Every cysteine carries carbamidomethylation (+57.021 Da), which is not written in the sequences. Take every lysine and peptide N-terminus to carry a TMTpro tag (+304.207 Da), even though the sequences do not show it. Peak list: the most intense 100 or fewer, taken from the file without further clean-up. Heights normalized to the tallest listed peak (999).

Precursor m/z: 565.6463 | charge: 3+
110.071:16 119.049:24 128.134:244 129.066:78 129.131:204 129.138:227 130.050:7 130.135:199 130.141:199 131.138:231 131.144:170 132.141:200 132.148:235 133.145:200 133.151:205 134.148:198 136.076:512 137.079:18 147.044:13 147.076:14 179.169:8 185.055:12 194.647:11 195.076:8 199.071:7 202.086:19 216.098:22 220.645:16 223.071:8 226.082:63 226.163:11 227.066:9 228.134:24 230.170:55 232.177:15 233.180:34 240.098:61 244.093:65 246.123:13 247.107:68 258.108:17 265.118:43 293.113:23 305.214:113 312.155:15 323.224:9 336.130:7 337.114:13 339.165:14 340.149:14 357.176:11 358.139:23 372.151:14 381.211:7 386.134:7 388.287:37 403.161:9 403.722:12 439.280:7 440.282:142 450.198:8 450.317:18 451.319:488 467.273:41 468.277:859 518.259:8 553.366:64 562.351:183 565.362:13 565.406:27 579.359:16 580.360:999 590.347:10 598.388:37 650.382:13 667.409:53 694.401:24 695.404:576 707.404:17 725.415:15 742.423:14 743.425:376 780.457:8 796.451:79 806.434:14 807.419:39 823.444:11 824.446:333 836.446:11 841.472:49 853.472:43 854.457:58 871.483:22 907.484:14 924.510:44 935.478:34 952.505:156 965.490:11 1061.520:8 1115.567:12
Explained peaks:
m/z 451.32: y1
m/z 226.16: y1++
m/z 580.36: y2
m/z 743.43: y3
m/z 871.48: y4
m/z 468.28: b1
m/z 695.40: b3
m/z 824.45: b4
m/z 952.51: b5
m/z 1115.57: b6
m/z 562.35: y2-H2O
m/z 725.42: y3-H2O
m/z 853.47: y4-H2O
m/z 854.46: y4-NH3
m/z 806.43: b4-H2O
m/z 807.42: b4-NH3
m/z 935.48: b5-NH3
m/z 440.28: a1
m/z 553.37: a2
m/z 667.41: a3
m/z 796.45: a4
m/z 924.51: a5
m/z 216.10: internal NE-CO
m/z 226.08: internal NE-H2O
m/z 228.13: internal IN
m/z 240.10: internal EQ-H2O
m/z 244.09: internal NE
m/z 258.11: internal EQ
m/z 265.12: internal YE-CO
m/z 293.11: internal YE
m/z 339.17: internal INE-H2O
m/z 357.18: internal INE
m/z 372.15: internal NEQ
m/z 136.08: imm(Y)
m/z 305.21: intact tag
m/z 128.13: reporter ion
m/z 129.13: reporter ion
m/z 129.14: reporter ion
m/z 130.14: reporter ion
m/z 130.14: reporter ion
m/z 131.14: reporter ion
m/z 131.14: reporter ion
m/z 132.14: reporter ion
m/z 132.15: reporter ion
m/z 133.15: reporter ion
m/z 133.15: reporter ion
m/z 134.15: reporter ion
m/z 137.08: imm(Y) isotope
Rank 1: YINEQYEK
Confidence: 99%
Could also be: none close
Elemental formula: C65[13C]14H121N13[15N]4O23 | Precursor error: -0.1 ppm | Explained intensity: 89% | Cleavages seen: 6 of 7 | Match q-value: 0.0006 | Residues whose order the peaks leave open: I2-N3

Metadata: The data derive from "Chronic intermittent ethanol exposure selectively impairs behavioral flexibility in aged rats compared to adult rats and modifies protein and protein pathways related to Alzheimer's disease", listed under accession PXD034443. Source organism: Rattus norvegicus. Sample conditions: material: hippocampus; time: aged (70 weeks old at start); tmt mix: ethanol gavage and water gavage rats; fraction: 24. Proteins were subjected to digestion with trypsin. Tandem mass spectra were obtained on Q Exactive HF.